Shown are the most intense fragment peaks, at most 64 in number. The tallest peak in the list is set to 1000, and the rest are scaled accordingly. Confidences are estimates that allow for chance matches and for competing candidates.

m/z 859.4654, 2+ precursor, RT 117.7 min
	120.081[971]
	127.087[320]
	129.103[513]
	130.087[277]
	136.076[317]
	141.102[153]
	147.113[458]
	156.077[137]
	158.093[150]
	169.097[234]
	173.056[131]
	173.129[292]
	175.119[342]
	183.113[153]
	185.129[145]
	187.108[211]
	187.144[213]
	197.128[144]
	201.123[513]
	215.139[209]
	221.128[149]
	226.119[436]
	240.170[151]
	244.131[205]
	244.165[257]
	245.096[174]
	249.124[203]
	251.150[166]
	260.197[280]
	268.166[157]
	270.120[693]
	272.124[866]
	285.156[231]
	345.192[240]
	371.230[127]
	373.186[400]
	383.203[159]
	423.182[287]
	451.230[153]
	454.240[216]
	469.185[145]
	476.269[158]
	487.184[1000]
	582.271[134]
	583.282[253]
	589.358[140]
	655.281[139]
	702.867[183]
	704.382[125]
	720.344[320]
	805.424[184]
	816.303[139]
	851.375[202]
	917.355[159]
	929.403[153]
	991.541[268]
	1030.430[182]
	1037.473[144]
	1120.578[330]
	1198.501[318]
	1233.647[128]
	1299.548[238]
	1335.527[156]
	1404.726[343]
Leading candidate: VTIGNLEK(cm)TDLSEIK
P(correct): 75%
Alternative assignments: n/a
Precursor neutral mass: 1716.916 Da
Matched peaks: 129.10 is y1-H2O, 130.09 is y1-NH3, 147.11 is y1, 173.13 is a2, 183.11 is b2-H2O, 201.12 is b2, 260.20 is y2, 285.16 is internal-IGN, 371.23 is b4, 476.27 is y4, 589.36 is y5, 702.87 is y12++, 704.38 is y6, 805.42 is y7, 991.54 is y8, 1120.58 is y9, 1233.65 is y10, 1404.73 is y12

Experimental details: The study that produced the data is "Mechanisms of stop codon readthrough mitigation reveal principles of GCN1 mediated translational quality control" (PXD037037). The study covers Caenorhabditis elegans and Homo sapiens. Enzyme used for proteolysis: trypsin. These are HCD spectra acquired on Q Exactive HF.